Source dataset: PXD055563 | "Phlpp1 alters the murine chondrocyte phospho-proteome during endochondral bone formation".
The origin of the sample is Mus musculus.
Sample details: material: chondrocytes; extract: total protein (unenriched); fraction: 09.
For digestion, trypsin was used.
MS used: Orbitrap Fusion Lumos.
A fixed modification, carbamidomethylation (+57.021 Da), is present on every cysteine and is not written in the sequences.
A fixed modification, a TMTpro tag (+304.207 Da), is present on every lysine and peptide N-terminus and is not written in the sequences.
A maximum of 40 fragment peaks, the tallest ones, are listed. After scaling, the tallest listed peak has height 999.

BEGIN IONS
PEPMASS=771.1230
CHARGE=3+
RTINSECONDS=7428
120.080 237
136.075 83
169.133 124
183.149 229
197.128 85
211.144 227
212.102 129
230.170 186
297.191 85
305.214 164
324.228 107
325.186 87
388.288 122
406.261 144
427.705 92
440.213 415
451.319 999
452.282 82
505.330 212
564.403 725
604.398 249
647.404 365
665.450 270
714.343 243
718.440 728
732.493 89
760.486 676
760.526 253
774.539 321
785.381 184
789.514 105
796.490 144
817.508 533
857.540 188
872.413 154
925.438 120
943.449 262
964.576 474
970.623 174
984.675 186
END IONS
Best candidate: FM[Oxidation]DASALTGIPLPLIK
Estimated confidence: 99%
Modifications: oxidation on M2; Calculated monoisotopic mass: 2310.3518 Da; Error: -2.0 ppm; Protein match: Cyclin-dependent kinase 2 (Cdk2, P97377); Location: 90-105; Species: Mus musculus; Precursor neutral mass: 2310.347 Da
Peak labels: y_1 (451.319), y_2 (564.403), y_4 (774.539), y_6 (984.675), b_1 (452.282), b_3 (714.343), b_4 (785.381), b_5 (872.413), b_6 (943.449), b_6-H2O (925.438), IPL internal (324.228), imm F (120.080), whole tag (305.214)